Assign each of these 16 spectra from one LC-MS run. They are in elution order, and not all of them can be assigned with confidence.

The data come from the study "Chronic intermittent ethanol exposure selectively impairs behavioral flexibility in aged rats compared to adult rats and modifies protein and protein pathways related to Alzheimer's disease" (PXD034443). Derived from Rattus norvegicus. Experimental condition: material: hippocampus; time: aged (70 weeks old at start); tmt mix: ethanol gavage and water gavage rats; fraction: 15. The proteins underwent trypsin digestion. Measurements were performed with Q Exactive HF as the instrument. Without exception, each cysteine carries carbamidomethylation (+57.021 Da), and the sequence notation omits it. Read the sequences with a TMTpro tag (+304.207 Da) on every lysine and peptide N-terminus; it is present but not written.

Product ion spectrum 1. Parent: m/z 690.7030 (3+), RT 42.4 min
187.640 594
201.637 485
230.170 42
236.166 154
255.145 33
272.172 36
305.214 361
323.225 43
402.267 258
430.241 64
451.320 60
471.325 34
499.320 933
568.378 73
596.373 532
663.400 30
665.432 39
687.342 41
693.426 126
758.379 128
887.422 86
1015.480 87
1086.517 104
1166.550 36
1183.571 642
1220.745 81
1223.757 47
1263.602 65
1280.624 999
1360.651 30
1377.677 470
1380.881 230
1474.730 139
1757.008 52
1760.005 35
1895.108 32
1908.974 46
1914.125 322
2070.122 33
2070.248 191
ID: PPPPPPPAQEAQESAPR [high, 99%]
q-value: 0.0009
Protein's organism: Rattus norvegicus
Residues the ladder does not order: Q12-E13, S14-A15, P16-R17
Peak identities: y2-NH3 255.145; y2 272.172; tag ion 305.214; b1 402.267; y4 430.241; a2 471.325; b2 499.320; a3 568.378; b3 596.373; a4 665.432; y6 687.342; b4 693.426; y7 758.379; y8 887.422; y9 1015.480; y10 1086.517; y11-NH3 1166.550; y11 1183.571; y12-NH3 1263.602; y12 1280.624; y13-NH3 1360.651; y13 1377.677; y14 1474.730

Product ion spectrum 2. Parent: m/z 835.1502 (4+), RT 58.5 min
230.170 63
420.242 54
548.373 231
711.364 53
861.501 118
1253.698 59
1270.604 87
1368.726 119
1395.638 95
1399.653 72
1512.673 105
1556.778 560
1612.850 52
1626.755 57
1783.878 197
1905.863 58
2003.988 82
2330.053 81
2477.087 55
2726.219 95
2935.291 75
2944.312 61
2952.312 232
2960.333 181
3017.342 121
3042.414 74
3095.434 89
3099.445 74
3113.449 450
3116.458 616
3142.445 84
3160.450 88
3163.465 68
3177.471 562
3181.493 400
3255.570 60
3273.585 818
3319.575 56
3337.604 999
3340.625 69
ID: DSAQKDDMIFEDCGSM(ox)PSEPK with a sodium ion in place of a proton (+21.982 Da) (unlocalised) [very low, 35%]
Peak identities: b1 420.242; y2 548.373; y5 861.501; b6 1253.698; b7 1368.726; b9 1612.850; y14-CH4SO 1905.863; b15 2330.053; b16 2477.087; b19-CH4SO 2726.219; p 3337.604

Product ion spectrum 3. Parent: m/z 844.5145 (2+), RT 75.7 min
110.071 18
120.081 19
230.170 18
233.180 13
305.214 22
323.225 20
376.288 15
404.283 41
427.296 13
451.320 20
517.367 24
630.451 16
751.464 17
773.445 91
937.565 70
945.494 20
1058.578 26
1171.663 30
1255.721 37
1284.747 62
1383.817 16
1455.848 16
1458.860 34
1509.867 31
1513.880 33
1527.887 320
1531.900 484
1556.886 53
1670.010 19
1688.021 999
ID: VIILGDSGVGK with a sodium ion in place of a proton (+21.982 Da); the site is not settled [low, 40%]
Peak identities: tag ion 305.214; a1 376.288; b1 404.283; y1 451.320; b2 517.367; b3 630.451; y5 751.464; b6 937.565; y7 945.494; y8 1058.578; y9 1171.663; y10 1284.747; p 1688.021

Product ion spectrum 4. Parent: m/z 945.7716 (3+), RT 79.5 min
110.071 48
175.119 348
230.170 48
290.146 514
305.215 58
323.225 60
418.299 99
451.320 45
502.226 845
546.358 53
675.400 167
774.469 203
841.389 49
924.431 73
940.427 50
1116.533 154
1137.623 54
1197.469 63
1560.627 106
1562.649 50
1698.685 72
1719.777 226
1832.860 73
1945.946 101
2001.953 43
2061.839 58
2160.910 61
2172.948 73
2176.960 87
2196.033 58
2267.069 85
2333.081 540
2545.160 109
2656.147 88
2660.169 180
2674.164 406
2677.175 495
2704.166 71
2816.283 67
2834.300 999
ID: no confident match

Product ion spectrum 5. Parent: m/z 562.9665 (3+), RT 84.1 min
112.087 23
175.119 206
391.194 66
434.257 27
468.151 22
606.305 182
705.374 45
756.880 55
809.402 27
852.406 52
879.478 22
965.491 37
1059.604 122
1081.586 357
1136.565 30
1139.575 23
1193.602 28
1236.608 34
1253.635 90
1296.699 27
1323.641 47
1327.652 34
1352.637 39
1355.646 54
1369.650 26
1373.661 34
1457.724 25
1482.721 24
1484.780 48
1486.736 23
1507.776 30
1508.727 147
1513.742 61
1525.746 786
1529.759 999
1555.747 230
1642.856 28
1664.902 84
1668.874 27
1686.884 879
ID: not identified

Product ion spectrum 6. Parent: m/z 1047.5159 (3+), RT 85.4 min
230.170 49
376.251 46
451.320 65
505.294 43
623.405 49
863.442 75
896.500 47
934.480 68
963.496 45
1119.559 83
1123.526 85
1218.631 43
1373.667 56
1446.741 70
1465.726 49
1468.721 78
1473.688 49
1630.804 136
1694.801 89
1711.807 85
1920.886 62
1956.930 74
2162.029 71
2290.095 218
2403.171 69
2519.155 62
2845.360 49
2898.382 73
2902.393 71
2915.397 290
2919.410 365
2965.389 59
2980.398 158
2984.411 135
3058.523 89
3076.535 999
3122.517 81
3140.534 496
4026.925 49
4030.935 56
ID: AEGSDVANAVLDGADCIM(ox)LSGETAK with a sodium ion in place of a proton (+21.982 Da) (unlocalised) [low, 40%]
Peak identities: b1 376.251; y1 451.320; b2 505.294; y3 623.405; b6 863.442; y6 896.500; b7 934.480; b9 1119.559; b10 1218.631; b12 1468.721; b15 1711.807; p 3140.534

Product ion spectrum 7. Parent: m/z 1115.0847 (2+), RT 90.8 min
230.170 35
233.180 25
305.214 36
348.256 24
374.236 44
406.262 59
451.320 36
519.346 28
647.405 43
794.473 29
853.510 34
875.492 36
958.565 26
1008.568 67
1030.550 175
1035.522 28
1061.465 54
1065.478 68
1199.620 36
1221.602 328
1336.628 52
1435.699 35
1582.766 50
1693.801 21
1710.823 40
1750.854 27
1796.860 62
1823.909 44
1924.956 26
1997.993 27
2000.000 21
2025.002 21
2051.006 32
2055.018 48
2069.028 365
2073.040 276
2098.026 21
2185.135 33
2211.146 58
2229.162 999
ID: TIQFVDWCPTGFK with a sodium ion in place of a proton (+21.982 Da) (unlocalised) [fairly high, 90%]
Peak identities: tag ion 305.214; b1 406.262; y1 451.320; b2 519.346; b3 647.405; b4 794.473; y5 853.510; b6 1030.550; y7 1199.620; y8 1336.628; y9 1435.699; y10 1582.766; y11-NH3 1693.801; y11 1710.823; y12 1823.909; p 2229.162

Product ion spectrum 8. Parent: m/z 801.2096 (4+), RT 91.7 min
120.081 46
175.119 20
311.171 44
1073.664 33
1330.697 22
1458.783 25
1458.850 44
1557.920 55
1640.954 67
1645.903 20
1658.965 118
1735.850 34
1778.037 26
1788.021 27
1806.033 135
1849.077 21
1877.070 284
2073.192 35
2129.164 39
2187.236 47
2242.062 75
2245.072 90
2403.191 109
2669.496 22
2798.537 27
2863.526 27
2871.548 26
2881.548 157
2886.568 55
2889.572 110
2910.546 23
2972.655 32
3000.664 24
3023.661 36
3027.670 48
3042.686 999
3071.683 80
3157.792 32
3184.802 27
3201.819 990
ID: VETGILRPGMVVTFAPVNITTEVK plus a sodium ion in place of a proton (+21.982 Da), site not determined [low, 40%]
Peak identities: imm F 120.081; b7 1073.664; y12 1645.903; y17 2129.164; y22 2669.496; y23 2798.537; p 3201.819

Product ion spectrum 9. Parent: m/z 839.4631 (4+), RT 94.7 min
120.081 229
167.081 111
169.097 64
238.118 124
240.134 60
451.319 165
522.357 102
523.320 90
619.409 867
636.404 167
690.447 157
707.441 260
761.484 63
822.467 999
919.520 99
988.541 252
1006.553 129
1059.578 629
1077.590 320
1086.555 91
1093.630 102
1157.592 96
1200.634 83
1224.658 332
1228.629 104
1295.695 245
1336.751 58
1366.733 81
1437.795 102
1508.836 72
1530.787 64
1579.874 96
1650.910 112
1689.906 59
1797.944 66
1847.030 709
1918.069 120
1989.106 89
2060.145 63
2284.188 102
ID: no confident match

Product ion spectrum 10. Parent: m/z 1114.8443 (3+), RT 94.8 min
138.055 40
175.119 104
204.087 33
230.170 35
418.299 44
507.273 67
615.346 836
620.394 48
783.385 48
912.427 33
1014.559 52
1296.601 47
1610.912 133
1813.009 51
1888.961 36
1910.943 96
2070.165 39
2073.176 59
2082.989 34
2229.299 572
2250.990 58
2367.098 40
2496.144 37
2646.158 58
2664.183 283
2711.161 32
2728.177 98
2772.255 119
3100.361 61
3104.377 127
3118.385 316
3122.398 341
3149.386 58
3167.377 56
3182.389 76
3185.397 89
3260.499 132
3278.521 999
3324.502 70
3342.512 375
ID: SDFEENGSM(ox)DNVCLFLNLANDPTIER and a sodium ion in place of a proton (+21.982 Da), position not fixed by the fragments [low, 40%]
Peak identities: y1 175.119; b2 507.273; y5 615.346; b4 783.385; b5 912.427; y16 1888.961; b17-CH4SO 2250.990; y21-CH4SO 2367.098; y22-CH4SO 2496.144; b21-CH4SO 2664.183; b21-NH3 2711.161; b21 2728.177; y24-CH4SO 2772.255; p 3342.512

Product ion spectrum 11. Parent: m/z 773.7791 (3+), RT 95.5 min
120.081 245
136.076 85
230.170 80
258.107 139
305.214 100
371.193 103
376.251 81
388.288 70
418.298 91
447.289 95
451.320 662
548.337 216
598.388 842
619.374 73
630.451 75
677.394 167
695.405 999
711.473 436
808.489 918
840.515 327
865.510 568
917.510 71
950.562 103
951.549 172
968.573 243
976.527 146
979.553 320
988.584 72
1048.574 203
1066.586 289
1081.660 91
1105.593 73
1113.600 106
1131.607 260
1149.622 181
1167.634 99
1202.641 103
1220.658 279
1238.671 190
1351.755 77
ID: AATFIGNSTAIQELFK [high, 99%]
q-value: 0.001
Protein's organism: Rattus norvegicus
Residues the ladder does not order: none
Peak identities: imm F 120.081; internal QE 258.107; tag ion 305.214; internal IQE 371.193; b1 376.251; b2 447.289; y1 451.320; b3 548.337; y2 598.388; b4-H2O 677.394; b4 695.405; y3 711.473; b5 808.489; y4 840.515; b6 865.510; y5-H2O 950.562; y5-NH3 951.549; y5 968.573; b7 979.553; b8-H2O 1048.574; b8 1066.586; y6 1081.660; b9-H2O 1149.622; b9 1167.634; b10-H2O 1220.658; b10 1238.671; b11 1351.755

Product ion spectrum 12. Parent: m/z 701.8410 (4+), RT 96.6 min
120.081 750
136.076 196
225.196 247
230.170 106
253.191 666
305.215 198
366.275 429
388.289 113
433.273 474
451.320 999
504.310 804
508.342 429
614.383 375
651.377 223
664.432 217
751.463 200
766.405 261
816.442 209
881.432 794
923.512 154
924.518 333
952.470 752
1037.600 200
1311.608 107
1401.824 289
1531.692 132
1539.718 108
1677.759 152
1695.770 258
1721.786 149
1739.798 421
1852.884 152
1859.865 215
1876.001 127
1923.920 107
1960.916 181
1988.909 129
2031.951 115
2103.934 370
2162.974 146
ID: QAFDDAIAELDTLNEDSYK, carrying a calcium ion in place of two protons (+37.947 Da) at an undetermined site [fairly high, 90%]
Protein's organism: Rattus norvegicus
Peak identities: imm F 120.081; imm Y 136.076; tag ion 305.215; b1 433.273; y1 451.320; b2 504.310; y2 614.383; b3 651.377; b4 766.405; y4 816.442; b5 881.432; b6 952.470; b11 1531.692; y12-H2O 1721.786; y12 1739.798; y13 1852.884; b14 1859.865; y14 1923.920; a15 1960.916; b15 1988.909; b16 2103.934

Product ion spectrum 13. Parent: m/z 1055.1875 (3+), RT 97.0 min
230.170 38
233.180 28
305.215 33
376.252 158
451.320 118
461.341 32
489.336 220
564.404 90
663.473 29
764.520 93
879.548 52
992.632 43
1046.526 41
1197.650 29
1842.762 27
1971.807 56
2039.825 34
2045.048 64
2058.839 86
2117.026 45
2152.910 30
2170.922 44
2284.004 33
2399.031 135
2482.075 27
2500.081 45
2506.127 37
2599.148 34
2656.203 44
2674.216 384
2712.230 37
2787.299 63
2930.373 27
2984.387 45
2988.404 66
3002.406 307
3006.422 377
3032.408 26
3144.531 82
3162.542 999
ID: AIPAGCGDEEEEEEESILDTVLK with a sodium ion in place of a proton (+21.982 Da) (unlocalised) [fairly high, 90%]
Protein's organism: Rattus norvegicus
Peak identities: tag ion 305.215; b1 376.252; y1 451.320; a2 461.341; b2 489.336; y2 564.404; y3 663.473; y4 764.520; y5 879.548; y6 992.632; b8 1046.526; b14 1842.762; b15 1971.807; b16 2058.839

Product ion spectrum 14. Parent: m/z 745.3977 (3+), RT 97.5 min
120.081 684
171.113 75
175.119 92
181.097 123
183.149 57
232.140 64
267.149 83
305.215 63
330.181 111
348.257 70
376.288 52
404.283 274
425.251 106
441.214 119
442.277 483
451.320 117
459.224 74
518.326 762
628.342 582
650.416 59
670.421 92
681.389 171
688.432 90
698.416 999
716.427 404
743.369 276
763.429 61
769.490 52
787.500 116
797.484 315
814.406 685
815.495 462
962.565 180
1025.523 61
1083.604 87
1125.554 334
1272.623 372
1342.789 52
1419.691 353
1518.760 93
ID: VNPTVFFDIT(-h2o)ADGEPLGR [medium, 65%]; or VNPTVFFD(-h2o)ITADGEPLGR [very low, 20%]
The fragments leave the site open.
Peak identities (first sequence): imm F 120.081; internal LG 171.113; y1 175.119; y2 232.140; tag ion 305.215; a1 376.288; b1 404.283; y4-NH3 425.251; y4 442.277; internal FDIT(-h2o) 459.224; b2 518.326; y6 628.342; a4 688.432; b4-H2O 698.416; b4 716.427; y7 743.369; a5 787.500; b5-H2O 797.484; y8 814.406; b5 815.495; b6 962.565; y11 1125.554; y12 1272.623; y13 1419.691; y14 1518.760

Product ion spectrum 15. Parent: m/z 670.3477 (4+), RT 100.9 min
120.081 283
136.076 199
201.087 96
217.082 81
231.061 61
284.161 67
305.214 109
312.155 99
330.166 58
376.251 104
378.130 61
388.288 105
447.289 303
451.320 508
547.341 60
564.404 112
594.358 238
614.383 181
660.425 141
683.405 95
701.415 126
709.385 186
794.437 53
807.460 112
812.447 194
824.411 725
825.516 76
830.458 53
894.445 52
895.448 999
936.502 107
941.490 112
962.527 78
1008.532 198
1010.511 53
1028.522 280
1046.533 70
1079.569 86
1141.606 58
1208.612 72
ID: AAFDDAIAELDTLSEE(-h2o)SYK [low, 40%]; or AAFDDAIAELDTLS(-h2o)EESYK [very low, 20%]; or AAFDDAIAELDTLSE(-h2o)ESYK [very low, 20%]; or AAFDDAIAELDTLSEES(-h2o)YK [very low, 10%]
The fragments leave the site open.
Protein's organism: Rattus norvegicus
Peak identities (first sequence): imm F 120.081; imm Y 136.076; internal AE 201.087; internal DT 217.082; internal DD 231.061; tag ion 305.214; internal LDT-H2O 312.155; internal LDT 330.166; b1 376.251; internal FDD 378.130; b2 447.289; y1 451.320; b3 594.358; y2 614.383; y3-H2O 683.405; y3 701.415; b4 709.385; y4-H2O 794.437; y4 812.447; b5 824.411; b6 895.448; y5 941.490; b7 1008.532; y6-H2O 1010.511; y6 1028.522; b8 1079.569; y7 1141.606; b9 1208.612

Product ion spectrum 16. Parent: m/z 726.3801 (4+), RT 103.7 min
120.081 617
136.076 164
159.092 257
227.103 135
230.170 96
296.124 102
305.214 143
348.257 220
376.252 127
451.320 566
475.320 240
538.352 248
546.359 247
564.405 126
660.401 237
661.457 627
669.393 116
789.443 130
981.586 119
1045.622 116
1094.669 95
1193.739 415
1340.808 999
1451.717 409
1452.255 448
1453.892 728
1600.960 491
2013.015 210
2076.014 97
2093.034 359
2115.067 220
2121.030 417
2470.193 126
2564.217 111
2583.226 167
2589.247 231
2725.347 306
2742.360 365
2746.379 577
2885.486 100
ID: AVANETGAFFFLINGPEIMSK + a calcium ion in place of two protons (+37.947 Da) (site open) [fairly high, 90%]
Protein's organism: Rattus norvegicus
Peak identities: imm F 120.081; tag ion 305.214; a1 348.257; b1 376.252; y1 451.320; b2 475.320; y2 538.352; b3 546.359; b4 660.401; y3 669.393; b5 789.443; y15 2013.015; a17 2093.034; b17 2121.030